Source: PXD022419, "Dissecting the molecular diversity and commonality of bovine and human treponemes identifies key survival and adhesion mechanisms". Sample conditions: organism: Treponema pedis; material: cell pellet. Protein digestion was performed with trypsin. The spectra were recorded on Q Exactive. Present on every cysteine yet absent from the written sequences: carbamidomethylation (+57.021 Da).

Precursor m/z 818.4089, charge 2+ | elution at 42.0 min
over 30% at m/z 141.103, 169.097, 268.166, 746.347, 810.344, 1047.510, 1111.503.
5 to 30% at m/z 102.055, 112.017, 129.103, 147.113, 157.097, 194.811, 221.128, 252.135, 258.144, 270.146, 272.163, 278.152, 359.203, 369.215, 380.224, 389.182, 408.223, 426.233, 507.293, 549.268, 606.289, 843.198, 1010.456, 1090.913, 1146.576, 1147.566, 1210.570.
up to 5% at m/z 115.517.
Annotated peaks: 147.113 (y1), 278.152 (y2), 549.268 (y5), 606.289 (y6), 810.344 (y8), 1010.456 (y10), 1111.503 (y11), 1210.570 (y12), 157.097 (b2), 258.144 (b3), 426.233 (b5), 389.182 (y3-18), 746.347 (y8-64), 1047.510 (y11-64), 1146.576 (y12-64), 408.223 (b5-18), 507.293 (b6-18), 129.103 (a2), 252.135 (int. TPA-18), 268.166 (int. PAV), 270.146 (int. TPA), 369.215 (int. TPAV), 102.055 (Imm-E)
Assignment: VGTPAVTSLGM(+15.99)GAAEMK - very strong, 99%
Mods: oxidation on M11
Molecular formula: C68H118N18O24S2
Monoisotopic mass: 1634.8008 Da
Precursor error: +1.5 ppm
Bond coverage: 10 of 16
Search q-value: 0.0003
Protein match: Serine hydroxymethyltransferase (glyA, S6A353)
Protein positions: 425-441
Observed mass: 1634.803 Da
Residues whose order the peaks leave open: V1-G2, P4-A5, S8-L9, G10-M11, A13-E15